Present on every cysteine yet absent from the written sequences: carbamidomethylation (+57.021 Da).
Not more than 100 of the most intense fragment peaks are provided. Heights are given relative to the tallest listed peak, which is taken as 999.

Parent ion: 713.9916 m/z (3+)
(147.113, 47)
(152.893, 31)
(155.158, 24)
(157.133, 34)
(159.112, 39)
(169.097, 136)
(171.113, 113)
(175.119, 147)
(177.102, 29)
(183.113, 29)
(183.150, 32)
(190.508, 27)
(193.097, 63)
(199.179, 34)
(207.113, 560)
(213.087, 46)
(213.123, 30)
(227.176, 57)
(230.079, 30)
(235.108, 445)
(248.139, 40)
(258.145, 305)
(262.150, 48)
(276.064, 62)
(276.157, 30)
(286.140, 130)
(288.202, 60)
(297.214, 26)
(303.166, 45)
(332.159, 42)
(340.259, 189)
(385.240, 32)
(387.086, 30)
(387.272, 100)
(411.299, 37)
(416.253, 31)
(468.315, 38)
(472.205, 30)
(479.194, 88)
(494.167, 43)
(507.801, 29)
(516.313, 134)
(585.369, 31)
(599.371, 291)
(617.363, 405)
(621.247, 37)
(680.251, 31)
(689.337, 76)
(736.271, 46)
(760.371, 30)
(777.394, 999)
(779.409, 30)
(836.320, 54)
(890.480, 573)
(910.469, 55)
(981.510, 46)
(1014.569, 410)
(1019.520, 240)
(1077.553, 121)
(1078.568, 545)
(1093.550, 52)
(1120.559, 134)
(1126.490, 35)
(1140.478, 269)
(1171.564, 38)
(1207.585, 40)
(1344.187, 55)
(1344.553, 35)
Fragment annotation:
ion	m/z
y1	175.12
y2	288.20
y3	387.27
y4	516.31
y5	617.36
y6	777.39
y7	890.48
y8	1019.52
y9	1120.56
y10	1207.59
b2	171.11
b3	286.14
b8	836.32
y6-NH3	760.37
a3	258.15
int. DC	276.06
int. CFGE	494.17
Candidates:
  AVDCFGEGPSTEICTEVLR, 0.99
PTMs: only the fixed ones
Calculated mass: 2138.9613 Da
Explained intensity: 44%
Protein match: Enoyl reductase (ER) domain-containing protein (BJF96_g7639, A0A2J8E3R8)
Protein positions: 234-252
Protein's organism: Verticillium dahliae
Precursor neutral mass: 2138.953 Da

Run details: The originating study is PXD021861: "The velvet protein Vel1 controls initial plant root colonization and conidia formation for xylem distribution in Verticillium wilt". Sample origin: Verticillium dahliae JR2. Sample conditions: strain: JR2; material: mycelium; medium: potato dextrose medium; time: 72 h growth; extract: GFP-Trap affinity pull-down. The protein sample was treated with trypsin for digestion. The mass spectrometer was Q Exactive HF. These are deconvoluted peaks, so an ion of higher charge, the precursor included, can appear at its 1+ m/z.